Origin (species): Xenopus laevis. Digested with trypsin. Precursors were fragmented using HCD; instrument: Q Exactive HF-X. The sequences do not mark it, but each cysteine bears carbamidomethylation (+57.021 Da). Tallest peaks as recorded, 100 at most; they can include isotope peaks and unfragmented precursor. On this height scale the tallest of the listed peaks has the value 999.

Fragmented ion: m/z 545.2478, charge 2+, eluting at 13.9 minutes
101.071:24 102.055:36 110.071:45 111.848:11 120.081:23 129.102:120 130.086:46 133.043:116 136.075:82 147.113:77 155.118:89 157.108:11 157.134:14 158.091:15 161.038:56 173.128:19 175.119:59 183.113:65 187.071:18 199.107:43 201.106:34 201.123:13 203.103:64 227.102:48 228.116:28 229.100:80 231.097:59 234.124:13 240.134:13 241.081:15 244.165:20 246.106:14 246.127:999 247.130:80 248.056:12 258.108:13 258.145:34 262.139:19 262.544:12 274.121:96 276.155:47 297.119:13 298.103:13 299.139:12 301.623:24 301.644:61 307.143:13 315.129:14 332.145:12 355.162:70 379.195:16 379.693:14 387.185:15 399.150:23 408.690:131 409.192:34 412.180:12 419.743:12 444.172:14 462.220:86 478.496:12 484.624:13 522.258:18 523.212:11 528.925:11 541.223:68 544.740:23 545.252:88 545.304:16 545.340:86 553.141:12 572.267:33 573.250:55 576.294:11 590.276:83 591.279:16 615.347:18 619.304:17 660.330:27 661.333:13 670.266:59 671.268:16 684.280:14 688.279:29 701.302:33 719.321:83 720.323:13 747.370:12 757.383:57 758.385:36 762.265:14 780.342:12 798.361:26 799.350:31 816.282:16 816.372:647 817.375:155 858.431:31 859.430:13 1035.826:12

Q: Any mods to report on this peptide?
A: None.

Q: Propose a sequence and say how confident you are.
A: CLPEQGEEK
Confidence: confident, 99%
Also possible: -

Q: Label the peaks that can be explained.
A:
imm Q	101.071
imm E	102.055
y1-H2O	129.102
y1-NH3	130.086
a1	133.043
y1	147.113
internal-GE	187.071
internal-PE-CO	199.107
internal-PE	227.102
a2	246.127
a2 isotope	247.130
internal-EQ	258.108
y2-H2O	258.145
b2	274.121
y2	276.155
internal-EQG-H2O	297.119
internal-EQG	315.129
internal-PEQ	355.162
y3-H2O	387.185
y7 2+	408.690
y7 2+ isotope	409.192
internal-PEQG	412.180
internal-EQGE	444.172
y4	462.220
internal-PEQGE	541.223
y5-H2O	572.267
y5-NH3	573.250
y5	590.276
y5 isotope	591.279
internal-PEQGEE	670.266
internal-PEQGEE isotope	671.268
y6-H2O	701.302
y6	719.321
y6 isotope	720.323
y7-H2O	798.361
y7-NH3	799.350
y7	816.372
y7 isotope	817.375

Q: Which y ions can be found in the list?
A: y1, y2, y4, y5, y6 and y7.

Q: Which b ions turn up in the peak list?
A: b2.